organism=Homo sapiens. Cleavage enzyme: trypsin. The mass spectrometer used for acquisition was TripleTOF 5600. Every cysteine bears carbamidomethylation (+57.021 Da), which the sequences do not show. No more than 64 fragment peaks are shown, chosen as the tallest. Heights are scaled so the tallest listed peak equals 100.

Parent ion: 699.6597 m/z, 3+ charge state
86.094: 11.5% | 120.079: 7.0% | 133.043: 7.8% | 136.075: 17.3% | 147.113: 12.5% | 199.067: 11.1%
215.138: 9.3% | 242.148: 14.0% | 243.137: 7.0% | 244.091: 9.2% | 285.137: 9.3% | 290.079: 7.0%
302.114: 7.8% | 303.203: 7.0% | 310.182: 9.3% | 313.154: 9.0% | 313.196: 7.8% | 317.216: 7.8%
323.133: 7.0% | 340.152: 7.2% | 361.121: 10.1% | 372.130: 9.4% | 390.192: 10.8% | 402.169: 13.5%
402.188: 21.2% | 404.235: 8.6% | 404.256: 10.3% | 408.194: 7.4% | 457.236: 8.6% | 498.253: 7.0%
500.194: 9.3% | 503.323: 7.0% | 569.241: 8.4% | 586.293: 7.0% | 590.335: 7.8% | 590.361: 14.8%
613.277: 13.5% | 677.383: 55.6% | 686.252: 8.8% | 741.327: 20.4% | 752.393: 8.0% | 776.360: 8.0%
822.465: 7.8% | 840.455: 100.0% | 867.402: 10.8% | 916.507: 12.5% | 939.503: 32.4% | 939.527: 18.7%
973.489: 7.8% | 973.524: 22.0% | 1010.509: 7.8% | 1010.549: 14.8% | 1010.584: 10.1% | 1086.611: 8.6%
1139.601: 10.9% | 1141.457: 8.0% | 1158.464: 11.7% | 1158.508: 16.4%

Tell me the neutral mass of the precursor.
Applying (m/z − 1.00728) × 3 yields 2095.957 Da.

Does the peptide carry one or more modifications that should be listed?
None to report.

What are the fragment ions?
86.094 (imm. L/I), 133.043 (imm. C(cam)), 136.075 (imm. Y), 147.113 (y1), 242.148 (b2), 317.216 (y3), 361.121 (int CEA), 402.188 (b3), 404.256 (y4), 500.194 (int QCPN), 503.323 (y5), 590.361 (y6), 613.277 (b5), 677.383 (y7), 741.327 (b6), 840.455 (y8), 939.527 (y9), 1010.549 (y10), 1139.601 (y11), 1141.457 (b10-NH3), 1158.464 (b10)

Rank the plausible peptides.
1) IQCPNQGCEAVYSSVSGLK	secure

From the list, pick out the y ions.
y1, y3, y4, y5, y6, y7, y8, y9, y10 and y11.

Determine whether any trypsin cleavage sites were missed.
Missed sites: 0.

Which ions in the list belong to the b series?
b2, b3, b5, b6 and b10.

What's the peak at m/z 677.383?
The peak at m/z 677.383 is assigned to y7, which represents the last 7 residues (SSVSGLK), charge 1+.